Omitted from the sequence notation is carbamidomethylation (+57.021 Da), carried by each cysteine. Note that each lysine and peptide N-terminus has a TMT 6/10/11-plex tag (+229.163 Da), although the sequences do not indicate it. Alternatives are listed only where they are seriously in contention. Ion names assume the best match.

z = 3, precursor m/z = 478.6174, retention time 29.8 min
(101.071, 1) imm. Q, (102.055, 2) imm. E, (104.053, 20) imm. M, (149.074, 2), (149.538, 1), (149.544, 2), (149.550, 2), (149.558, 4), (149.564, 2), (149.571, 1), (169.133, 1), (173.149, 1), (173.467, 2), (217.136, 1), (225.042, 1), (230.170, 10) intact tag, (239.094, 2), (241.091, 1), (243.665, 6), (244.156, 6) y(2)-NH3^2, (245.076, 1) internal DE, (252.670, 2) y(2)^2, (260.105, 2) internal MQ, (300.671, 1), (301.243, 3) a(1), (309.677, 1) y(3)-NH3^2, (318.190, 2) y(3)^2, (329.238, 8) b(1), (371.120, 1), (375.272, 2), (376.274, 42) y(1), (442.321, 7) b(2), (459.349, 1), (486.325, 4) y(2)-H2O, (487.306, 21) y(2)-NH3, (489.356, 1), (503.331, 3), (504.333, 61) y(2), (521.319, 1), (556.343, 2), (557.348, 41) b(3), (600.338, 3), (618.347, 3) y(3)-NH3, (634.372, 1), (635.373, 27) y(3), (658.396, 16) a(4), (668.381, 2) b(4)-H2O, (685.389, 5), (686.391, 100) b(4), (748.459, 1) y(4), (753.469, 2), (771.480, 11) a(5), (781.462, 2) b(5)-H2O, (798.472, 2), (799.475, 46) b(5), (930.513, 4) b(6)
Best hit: VLDELMQK, probability 99%
Molecular formula: C58[13C]8H114N12[15N]2O18S
Explained intensity: 89%
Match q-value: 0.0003
Species: Chaetomium thermophilum
Order not shown by the fragments: none

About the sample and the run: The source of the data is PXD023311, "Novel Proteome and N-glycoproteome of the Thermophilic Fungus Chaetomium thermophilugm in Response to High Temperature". The sample was sourced from Thermochaetoides thermophila. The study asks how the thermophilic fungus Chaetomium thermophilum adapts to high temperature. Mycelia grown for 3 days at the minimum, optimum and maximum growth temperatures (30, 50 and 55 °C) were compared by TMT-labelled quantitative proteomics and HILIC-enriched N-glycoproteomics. The peptides come from proteins digested with trypsin. Acquisition: HCD on Q Exactive Plus.